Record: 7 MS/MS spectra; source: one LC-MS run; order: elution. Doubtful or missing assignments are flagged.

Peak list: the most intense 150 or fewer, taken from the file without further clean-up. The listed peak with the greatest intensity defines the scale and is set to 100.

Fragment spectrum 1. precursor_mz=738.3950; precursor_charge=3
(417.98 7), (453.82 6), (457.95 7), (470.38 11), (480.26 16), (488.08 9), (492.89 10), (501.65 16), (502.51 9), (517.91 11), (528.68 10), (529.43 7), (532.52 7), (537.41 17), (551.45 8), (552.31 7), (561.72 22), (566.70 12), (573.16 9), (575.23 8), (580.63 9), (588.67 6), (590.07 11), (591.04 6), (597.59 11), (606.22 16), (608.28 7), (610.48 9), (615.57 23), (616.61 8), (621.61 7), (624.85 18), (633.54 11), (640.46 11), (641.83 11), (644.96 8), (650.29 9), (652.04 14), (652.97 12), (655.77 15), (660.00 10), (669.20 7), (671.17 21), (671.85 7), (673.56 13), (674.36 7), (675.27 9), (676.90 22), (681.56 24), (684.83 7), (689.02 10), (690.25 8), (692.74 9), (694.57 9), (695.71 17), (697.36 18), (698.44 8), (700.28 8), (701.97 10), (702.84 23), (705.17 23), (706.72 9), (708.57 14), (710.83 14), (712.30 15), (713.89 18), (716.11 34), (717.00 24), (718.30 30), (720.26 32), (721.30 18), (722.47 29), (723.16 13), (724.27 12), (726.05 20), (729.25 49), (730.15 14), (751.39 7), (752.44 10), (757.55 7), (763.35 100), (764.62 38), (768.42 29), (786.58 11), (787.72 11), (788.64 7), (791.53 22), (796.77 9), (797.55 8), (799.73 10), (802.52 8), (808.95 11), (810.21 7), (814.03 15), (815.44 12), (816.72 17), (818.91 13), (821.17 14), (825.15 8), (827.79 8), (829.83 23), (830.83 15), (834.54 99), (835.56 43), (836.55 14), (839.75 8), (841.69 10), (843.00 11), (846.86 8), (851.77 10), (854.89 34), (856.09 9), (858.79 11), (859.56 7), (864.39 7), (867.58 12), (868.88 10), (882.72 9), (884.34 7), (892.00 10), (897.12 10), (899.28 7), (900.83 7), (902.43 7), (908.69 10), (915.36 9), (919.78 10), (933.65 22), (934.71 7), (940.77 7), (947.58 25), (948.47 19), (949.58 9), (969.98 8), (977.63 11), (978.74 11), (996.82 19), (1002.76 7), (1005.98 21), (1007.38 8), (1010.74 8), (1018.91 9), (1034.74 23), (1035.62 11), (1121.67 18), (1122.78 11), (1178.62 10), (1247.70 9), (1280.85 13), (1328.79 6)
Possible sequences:
1. SN[+0.9840]GYKGNIVSASSLAPDLYKK: 55%
2. SNGYKGNIVSASSLAPDLYKK as its M+1 isotope: 30%
Either deamidation, or the instrument picked a heavier isotope.
From protein: Large ribosomal subunit protein uL18 (rplR, Q4AAF6); Protein's organism: Mesomycoplasma hyopneumoniae; Observed mass: 2212.163 Da
Fragment assignments (first sequence): [(608.28, "b6"), (640.46, "y12++"), (722.47, "b7"), (726.05, "b15++"), (763.35, "y6"), (834.54, "y7"), (947.58, "y8"), (948.47, "y8 M+1"), (977.63, "y18++"), (1034.74, "y9"), (1035.62, "y9 M+1"), (1121.67, "y10"), (1122.78, "y10 M+1")]

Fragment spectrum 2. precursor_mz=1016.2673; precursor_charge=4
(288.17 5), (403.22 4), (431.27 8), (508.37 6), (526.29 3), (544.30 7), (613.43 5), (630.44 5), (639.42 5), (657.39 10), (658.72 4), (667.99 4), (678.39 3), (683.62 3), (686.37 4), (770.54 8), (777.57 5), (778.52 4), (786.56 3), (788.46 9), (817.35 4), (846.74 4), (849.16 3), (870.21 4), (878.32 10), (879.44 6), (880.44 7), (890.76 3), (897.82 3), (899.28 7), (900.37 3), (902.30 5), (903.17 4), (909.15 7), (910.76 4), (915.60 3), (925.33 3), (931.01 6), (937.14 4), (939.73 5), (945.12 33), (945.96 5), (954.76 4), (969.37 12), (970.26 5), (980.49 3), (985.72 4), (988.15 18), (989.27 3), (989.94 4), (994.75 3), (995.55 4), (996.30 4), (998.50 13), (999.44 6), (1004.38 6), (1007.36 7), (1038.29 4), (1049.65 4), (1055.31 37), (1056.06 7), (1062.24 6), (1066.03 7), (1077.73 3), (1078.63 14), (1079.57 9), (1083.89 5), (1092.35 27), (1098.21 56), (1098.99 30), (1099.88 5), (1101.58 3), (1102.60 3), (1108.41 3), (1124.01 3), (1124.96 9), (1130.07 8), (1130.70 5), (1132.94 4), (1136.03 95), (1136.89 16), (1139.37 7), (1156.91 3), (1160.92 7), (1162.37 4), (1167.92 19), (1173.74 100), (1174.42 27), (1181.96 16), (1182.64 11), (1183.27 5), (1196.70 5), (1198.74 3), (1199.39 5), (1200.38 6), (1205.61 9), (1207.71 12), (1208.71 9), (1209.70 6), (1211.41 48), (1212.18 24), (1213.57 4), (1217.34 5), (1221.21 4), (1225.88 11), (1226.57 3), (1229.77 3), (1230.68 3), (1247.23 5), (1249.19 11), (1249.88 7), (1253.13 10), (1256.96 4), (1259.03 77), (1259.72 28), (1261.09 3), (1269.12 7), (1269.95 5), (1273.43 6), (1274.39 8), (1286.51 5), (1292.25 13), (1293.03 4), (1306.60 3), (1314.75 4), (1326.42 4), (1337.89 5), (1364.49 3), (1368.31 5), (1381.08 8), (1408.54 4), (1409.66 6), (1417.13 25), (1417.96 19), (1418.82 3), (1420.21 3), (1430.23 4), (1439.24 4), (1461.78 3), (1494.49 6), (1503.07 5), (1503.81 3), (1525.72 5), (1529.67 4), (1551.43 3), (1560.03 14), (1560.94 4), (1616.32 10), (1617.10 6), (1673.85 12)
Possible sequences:
1. STEIILLEDSKPGAASSPQTKEN[+0.9840]SQNKEAETFNLDIR: 25%
2. STEIILLEDSKPGAASSPQTKENSQN[+0.9840]KEAETFNLDIR: 20%
3. STEIILLEDSKPGAASSPQ[+0.9840]TKENSQNKEAETFNLDIR: 20%
4. STEIILLEDSKPGAASSPQTKENSQ[+0.9840]NKEAETFNLDIR: 20%
Positional isomers that this scan does not fully resolve.
From protein: P76 membrane protein (MHP7448_0497, Q4A7M6); Protein's organism: Mesomycoplasma hyopneumoniae; Observed mass: 4061.040 Da
Fragment assignments (first sequence): [(288.17, "y2"), (431.27, "b4"), (544.30, "b5"), (630.44, "y5"), (657.39, "b6"), (770.54, "b7"), (777.57, "y6"), (788.46, "y20+++"), (878.32, "y7"), (879.44, "y7 M+1"), (945.12, "y26+++"), (988.15, "y27+++"), (1055.31, "y29+++"), (1078.63, "y9"), (1079.57, "y9 M+1"), (1098.21, "y30+++"), (1101.58, "b10"), (1102.60, "b10 M+1"), (1136.03, "y31+++"), (1173.74, "y32+++"), (1181.96, "y20++"), (1207.71, "y10"), (1208.71, "y10 M+1"), (1211.41, "y33+++"), (1225.88, "y21++"), (1229.77, "b11"), (1249.19, "y34+++"), (1259.03, "b35+++"), (1292.25, "y35+++"), (1417.13, "y26++"), (1525.72, "b15")]

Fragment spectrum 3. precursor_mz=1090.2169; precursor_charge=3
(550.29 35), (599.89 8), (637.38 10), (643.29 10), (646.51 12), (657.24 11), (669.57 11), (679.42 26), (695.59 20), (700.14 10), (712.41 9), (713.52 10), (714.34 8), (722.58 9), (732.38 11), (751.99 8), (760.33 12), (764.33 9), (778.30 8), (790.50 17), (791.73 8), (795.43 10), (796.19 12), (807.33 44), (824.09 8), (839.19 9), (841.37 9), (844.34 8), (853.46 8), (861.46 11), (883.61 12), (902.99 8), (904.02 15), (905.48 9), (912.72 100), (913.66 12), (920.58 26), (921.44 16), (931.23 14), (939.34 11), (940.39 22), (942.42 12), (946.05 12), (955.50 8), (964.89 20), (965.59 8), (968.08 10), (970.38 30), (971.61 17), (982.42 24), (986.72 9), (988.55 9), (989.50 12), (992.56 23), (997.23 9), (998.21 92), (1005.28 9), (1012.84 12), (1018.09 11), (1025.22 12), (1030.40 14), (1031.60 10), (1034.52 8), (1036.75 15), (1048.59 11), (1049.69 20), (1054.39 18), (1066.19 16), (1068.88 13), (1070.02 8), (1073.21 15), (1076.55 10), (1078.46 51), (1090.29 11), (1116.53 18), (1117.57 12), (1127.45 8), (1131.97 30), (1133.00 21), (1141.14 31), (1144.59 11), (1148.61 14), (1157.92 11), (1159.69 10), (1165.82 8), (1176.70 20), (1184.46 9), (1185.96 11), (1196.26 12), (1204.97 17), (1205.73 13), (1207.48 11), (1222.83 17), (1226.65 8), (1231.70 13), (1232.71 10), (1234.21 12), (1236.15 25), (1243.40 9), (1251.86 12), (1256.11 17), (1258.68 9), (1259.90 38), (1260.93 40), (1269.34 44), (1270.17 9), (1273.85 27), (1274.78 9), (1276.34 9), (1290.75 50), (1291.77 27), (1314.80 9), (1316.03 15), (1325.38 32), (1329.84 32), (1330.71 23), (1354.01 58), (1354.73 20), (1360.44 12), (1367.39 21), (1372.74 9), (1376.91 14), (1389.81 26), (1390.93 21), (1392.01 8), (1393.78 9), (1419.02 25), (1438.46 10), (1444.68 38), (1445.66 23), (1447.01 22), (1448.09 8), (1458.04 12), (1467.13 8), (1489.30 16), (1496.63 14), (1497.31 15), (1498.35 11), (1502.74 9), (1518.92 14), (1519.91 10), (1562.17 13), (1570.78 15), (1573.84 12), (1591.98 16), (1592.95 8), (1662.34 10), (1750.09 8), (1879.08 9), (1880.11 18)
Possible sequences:
1. FEVGEGIQ[+0.9840]KQNVDFSAEVNQQIQEFQKK: 50%
2. FEVGEGIQKQNVDFSAEVN[+0.9840]QQIQEFQKK: 25%
3. FEVGEGIQKQ[+0.9840]NVDFSAEVNQQIQEFQKK: 5%
4. FEVGEGIQKQN[+0.9840]VDFSAEVNQQIQEFQKK: 5%
Positional isomers that this scan does not fully resolve.
From protein: Elongation factor Ts (tsf, Q4AAW7); Protein's organism: Mesomycoplasma hyopneumoniae; Observed mass: 3267.629 Da
Fragment assignments (first sequence): [(550.29, "y4"), (679.42, "y5"), (732.38, "b7"), (807.33, "y6"), (839.19, "y14++"), (861.46, "b8"), (912.72, "y15++"), (920.58, "y7"), (921.44, "y7 M+1"), (970.38, "y16++"), (989.50, "b9"), (998.21, "y26+++"), (1048.59, "y8"), (1076.55, "y18++"), (1159.69, "y9-NH3"), (1176.70, "y9"), (1231.70, "b11 or b22++"), (1269.34, "y21++"), (1290.75, "y10"), (1291.77, "y10 M+1"), (1354.01, "y23++"), (1360.44, "b24++"), (1372.74, "y11-NH3"), (1389.81, "y11"), (1390.93, "y11 M+1"), (1419.02, "y24++"), (1518.92, "y12"), (1519.91, "y12 M+1")]

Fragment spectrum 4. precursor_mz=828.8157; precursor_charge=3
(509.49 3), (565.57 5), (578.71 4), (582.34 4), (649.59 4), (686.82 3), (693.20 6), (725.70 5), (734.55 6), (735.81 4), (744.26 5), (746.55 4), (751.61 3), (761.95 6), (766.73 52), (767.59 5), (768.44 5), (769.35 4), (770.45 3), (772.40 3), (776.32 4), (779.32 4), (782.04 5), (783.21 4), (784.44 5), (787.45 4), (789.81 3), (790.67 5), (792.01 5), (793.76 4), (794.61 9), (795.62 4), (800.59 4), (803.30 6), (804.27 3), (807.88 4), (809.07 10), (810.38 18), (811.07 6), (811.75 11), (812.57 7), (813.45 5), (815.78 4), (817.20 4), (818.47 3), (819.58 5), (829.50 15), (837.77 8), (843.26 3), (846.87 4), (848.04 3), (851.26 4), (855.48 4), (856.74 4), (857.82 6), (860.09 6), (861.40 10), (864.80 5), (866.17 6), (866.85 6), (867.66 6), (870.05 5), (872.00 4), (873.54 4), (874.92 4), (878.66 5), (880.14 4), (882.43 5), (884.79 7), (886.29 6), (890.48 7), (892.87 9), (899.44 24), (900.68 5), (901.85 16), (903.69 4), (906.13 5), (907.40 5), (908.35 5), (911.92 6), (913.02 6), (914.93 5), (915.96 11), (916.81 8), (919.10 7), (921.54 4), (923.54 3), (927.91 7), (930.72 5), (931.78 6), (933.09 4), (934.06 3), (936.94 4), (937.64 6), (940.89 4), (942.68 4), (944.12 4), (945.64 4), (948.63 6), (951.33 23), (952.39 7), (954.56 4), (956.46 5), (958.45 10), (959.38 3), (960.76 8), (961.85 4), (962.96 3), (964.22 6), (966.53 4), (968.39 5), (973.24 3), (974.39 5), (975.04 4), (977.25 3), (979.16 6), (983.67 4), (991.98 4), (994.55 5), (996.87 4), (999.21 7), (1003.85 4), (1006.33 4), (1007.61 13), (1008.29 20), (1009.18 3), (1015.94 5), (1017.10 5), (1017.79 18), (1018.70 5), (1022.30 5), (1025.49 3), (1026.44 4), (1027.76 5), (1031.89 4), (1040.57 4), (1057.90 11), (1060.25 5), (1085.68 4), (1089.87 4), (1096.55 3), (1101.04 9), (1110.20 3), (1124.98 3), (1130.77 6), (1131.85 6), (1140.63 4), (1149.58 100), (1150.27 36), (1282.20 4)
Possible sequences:
1. GKPSVIVTITEN[+0.9840]ILPNLKEFAAK as its M+1 isotope: 70%
2. GKPSVIVTITENILPNLKEFAAK as its M+2 isotope: 10%
3. GKPSVIVTITENILPN[+0.9840]LKEFAAK as its M+1 isotope: 5%
Either deamidation, or the instrument picked a heavier isotope.
From protein: ATP-dependent 6-phosphofructokinase (pfkA, Q4AAM2); Protein's organism: Mesomycoplasma hyopneumoniae; Observed mass: 2483.425 Da (M+1 peak)
Fragment assignments (first sequence): [(582.34, "b6"), (766.73, "y21+++"), (901.85, "y16++"), (951.33, "b18-H2O++ or y17++"), (1008.29, "y18++"), (1017.79, "y9"), (1018.70, "y9 M+1"), (1057.90, "y19++"), (1101.04, "y20++"), (1149.58, "y21++")]

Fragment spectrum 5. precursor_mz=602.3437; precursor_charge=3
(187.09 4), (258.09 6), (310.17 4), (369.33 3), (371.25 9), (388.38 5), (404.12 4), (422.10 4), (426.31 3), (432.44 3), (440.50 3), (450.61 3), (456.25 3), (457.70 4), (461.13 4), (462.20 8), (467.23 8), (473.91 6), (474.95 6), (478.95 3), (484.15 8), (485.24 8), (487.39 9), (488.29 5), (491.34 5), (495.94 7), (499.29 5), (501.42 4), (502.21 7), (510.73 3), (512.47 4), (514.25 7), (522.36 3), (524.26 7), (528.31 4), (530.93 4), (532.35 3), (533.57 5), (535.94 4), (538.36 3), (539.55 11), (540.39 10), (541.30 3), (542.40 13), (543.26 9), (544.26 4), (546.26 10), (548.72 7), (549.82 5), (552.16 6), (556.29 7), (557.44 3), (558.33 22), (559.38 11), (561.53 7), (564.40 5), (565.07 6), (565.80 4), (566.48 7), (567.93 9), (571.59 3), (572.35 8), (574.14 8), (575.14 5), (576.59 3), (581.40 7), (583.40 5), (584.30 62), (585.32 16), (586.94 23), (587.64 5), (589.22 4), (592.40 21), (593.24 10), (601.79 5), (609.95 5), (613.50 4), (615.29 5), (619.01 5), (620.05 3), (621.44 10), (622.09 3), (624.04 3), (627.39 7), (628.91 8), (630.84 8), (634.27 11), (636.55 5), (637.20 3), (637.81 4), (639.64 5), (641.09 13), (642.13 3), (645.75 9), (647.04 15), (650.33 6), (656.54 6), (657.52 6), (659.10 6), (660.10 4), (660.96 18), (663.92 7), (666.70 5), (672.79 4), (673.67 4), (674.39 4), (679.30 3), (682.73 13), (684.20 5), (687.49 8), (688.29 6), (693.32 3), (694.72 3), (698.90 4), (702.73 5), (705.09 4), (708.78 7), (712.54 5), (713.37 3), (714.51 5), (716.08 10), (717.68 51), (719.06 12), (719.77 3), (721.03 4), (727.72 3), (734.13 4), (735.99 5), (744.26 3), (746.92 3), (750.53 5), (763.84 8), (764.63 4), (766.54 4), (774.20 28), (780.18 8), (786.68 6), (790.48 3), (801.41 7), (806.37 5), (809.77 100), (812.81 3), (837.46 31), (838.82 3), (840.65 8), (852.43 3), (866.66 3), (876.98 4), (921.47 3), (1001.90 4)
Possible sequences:
1. SVAIIDKIYQDAIKNI as its M+1 isotope: 60%
2. SVAIIDKIYQDAIKN[+0.9840]I: 15%
3. SVAIIDKIYQ[+0.9840]DAIKNI: 10%
From protein: L-lactate dehydrogenase (ldh, P0C0J3); Protein's organism: Mesomycoplasma hyopneumoniae; Observed mass: 1804.009 Da (M+1 peak)
Fragment assignments (first sequence): [(187.09, "b2"), (258.09, "b3"), (371.25, "b4"), (484.15, "b5"), (487.39, "y4"), (539.55, "y9++"), (558.33, "y5"), (660.96, "y11++"), (716.08, "b13++"), (717.68, "y12++"), (774.20, "y13++"), (801.41, "y7"), (809.77, "y14++"), (837.46, "b15++"), (840.65, "b8")]

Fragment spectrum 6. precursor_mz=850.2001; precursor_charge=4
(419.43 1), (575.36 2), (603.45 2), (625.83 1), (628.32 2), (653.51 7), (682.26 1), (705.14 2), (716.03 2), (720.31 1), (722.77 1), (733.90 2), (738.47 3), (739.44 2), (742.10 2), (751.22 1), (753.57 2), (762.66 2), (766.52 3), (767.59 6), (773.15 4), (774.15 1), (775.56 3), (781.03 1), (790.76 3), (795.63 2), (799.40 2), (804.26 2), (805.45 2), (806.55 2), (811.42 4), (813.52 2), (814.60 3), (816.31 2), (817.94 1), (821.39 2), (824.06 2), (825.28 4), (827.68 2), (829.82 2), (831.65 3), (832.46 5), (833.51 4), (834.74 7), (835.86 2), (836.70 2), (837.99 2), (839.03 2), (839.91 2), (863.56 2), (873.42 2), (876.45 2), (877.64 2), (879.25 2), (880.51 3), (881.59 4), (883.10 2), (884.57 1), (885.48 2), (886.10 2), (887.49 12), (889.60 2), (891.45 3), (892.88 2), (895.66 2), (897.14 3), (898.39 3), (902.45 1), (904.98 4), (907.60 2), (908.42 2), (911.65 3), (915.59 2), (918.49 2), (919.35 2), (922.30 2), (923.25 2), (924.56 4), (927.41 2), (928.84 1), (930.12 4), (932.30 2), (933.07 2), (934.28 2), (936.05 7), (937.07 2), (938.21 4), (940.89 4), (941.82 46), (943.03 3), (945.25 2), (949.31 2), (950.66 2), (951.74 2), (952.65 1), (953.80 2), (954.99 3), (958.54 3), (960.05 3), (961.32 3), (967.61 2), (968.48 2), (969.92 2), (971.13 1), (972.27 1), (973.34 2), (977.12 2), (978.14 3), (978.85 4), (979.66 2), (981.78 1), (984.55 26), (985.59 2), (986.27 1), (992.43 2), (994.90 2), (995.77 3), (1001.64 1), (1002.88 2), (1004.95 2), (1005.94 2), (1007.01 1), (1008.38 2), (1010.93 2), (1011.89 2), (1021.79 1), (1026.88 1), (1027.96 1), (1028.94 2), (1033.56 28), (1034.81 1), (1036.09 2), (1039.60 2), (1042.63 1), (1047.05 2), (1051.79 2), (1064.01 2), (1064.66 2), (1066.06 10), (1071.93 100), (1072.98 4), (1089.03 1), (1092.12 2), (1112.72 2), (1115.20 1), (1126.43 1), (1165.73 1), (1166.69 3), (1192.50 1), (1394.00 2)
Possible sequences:
1. AIDFQYDLNTARNPEDLDIKLANYFPVLK as its M+1 isotope: 60%
2. AIDFQYDLN[+0.9840]TARNPEDLDIKLANYFPVLK: 25%
3. AIDFQYDLNTARN[+0.9840]PEDLDIKLANYFPVLK: 10%
Either deamidation, or the instrument picked a heavier isotope.
From protein: Protein P97-copy 1 (MHP7448_0198, Q4A8G7); Protein's organism: Mesomycoplasma hyopneumoniae; Observed mass: 3396.771 Da (M+1 peak)
Fragment assignments (first sequence): [(575.36, "b5"), (738.47, "b6"), (766.52, "y6"), (880.51, "y7"), (887.49, "y23+++"), (889.60, "y15++"), (938.21, "y16++"), (941.82, "y24+++"), (984.55, "y25+++"), (1033.56, "y26+++"), (1071.93, "y27+++")]

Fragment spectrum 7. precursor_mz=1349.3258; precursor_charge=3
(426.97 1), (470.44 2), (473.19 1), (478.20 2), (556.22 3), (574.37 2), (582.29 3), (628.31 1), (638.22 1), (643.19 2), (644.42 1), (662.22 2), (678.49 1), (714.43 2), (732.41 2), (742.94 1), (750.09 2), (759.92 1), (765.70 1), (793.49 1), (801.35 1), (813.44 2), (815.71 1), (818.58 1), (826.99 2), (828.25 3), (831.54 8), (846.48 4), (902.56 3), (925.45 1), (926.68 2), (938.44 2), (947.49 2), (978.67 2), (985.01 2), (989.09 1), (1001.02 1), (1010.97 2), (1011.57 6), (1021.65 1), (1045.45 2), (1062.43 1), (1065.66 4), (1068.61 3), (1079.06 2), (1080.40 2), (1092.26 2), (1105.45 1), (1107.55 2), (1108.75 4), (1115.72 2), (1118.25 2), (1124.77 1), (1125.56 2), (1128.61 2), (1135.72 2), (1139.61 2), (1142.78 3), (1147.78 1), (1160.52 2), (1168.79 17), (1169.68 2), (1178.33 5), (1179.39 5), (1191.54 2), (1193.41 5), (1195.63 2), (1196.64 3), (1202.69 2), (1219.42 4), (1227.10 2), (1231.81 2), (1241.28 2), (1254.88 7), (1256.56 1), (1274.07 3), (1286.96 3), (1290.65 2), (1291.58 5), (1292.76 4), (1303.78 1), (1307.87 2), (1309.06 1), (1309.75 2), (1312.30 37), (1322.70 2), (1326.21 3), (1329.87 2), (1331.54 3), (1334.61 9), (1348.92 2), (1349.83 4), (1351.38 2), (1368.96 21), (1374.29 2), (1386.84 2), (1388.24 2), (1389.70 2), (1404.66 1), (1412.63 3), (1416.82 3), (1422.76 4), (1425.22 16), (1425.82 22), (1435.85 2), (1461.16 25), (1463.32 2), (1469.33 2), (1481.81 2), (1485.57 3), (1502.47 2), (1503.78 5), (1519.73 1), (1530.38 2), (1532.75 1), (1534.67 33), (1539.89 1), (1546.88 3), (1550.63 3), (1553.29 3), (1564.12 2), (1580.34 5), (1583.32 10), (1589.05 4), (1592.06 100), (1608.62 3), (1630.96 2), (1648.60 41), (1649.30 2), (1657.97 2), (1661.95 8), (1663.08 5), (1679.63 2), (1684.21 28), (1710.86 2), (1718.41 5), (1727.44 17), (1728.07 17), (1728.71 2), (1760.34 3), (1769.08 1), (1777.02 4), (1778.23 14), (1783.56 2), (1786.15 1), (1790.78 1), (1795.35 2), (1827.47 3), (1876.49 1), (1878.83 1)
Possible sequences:
1. SSDNSTSAIDFAIIDATTTIEDDPEKELYNGLQTLTR as its M+1 isotope: 98%
Modifications: none; Bond coverage: 19 of 36; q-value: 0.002; From protein: High affinity transport system protein (MHP7448_0360, Q4A808); Protein's organism: Mesomycoplasma hyopneumoniae; Observed mass: 4044.956 Da (M+1 peak)
Fragment assignments: [(662.22, "b7-NH3"), (902.56, "y8"), (1065.66, "y9"), (1107.55, "b11-H2O"), (1118.25, "y19++"), (1168.79, "y20++"), (1196.64, "b12"), (1254.88, "y22++"), (1290.65, "y11-NH3"), (1291.58, "b13-H2O"), (1292.76, "b13-H2O M+1"), (1307.87, "y11"), (1309.06, "y11 M+1"), (1309.75, "b13"), (1312.30, "y23++"), (1368.96, "y24++"), (1422.76, "b14"), (1425.22, "y25++ or b27-H2O++"), (1461.16, "y26++"), (1534.67, "y27++"), (1546.88, "y13-H2O"), (1592.06, "y28++"), (1608.62, "b16"), (1648.60, "y29++"), (1657.97, "b31++"), (1661.95, "y14"), (1663.08, "y14 M+1"), (1684.21, "y30++"), (1727.44, "y31++"), (1777.02, "y15"), (1778.23, "y32++ or b33++")]

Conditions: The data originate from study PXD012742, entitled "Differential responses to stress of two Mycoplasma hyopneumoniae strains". The study's record names Mesomycoplasma hyopneumoniae J and Mesomycoplasma hyopneumoniae 7448. Protein extracts TCA-acetone precipitated, urea solubilised, reduced, alkylated, trypsin digested, HLB desalted; nanoLC on PepMap C18 with Orbitrap Elite data-dependent top-15 MS/MS, two technical replicates per biological replicate. Sample conditions: strain: 7448; treatment: control (no stress). Protein cleavage by trypsin. Acquisition details: instrument LTQ Orbitrap Elite, fragmentation CID. MS2 resolution: low (0.5 m/z tolerance).